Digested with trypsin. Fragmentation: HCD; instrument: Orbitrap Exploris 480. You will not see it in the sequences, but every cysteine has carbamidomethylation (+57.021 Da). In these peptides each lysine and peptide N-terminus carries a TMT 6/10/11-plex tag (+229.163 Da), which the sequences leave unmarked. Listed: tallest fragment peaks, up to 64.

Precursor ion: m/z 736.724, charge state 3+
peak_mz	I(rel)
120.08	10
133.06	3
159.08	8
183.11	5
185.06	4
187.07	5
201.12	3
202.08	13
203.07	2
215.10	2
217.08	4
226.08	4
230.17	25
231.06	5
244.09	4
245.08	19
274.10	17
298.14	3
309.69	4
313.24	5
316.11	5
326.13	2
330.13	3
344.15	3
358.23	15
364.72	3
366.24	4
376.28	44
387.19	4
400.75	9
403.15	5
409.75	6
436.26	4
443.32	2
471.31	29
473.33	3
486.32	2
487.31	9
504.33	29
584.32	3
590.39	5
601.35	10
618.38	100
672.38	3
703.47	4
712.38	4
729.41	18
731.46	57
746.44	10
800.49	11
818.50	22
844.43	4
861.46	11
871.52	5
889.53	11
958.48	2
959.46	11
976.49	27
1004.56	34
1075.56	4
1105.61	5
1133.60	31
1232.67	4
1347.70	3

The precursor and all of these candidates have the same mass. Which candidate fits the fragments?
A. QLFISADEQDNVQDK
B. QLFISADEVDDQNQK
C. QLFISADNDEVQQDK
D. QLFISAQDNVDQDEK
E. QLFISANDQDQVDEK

B
Series b and y, matched ions: 10 for A, 17 for B, 8 for C, 7 for D and 7 for E.

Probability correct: 0.99
Matched peaks: 618.38 is b(3) | 731.46 is b(4) | 376.28 is y(1) | 1004.56 is b(7) | 1133.60 is b(8) | 504.33 is y(2) | 471.31 is b(2) | 976.49 is y(6) | 230.17 is tag ion | 818.50 is b(5) | 245.08 is int DE | 729.41 is y(4)-NH3 | 274.10 is int SAD | 358.23 is b(1) | 861.46 is y(5) | 889.53 is b(6) | 800.49 is b(5)-H2O | 959.46 is y(6)-NH3 | 120.08 is imm F | 746.44 is y(4) | 601.35 is b(3)-NH3 | 487.31 is y(2)-NH3 | 159.08 is int SA | 183.11 is int IS-H2O | 231.06 is int DD | 871.52 is b(6)-H2O | 403.15 is int SADE | 187.07 is int AD | 316.11 is int ADE | 1105.61 is a(8) | 590.39 is a(3) | 703.47 is a(4) | 844.43 is y(5)-NH3 | 309.69 is y(3) 2+ | 1075.56 is y(7) | 217.08 is int DE-CO | 387.19 is int ISAD | 244.09 is int DQ | 1232.67 is b(9) | 344.15 is int DEV | 201.12 is int IS | 330.13 is int VDD | 1347.70 is b(10) | 486.32 is y(2)-H2O | 958.48 is y(6)-H2O | 203.07 is int DD-CO | 443.32 is a(2) | 215.10 is int VD | 326.13 is int DEV-H2O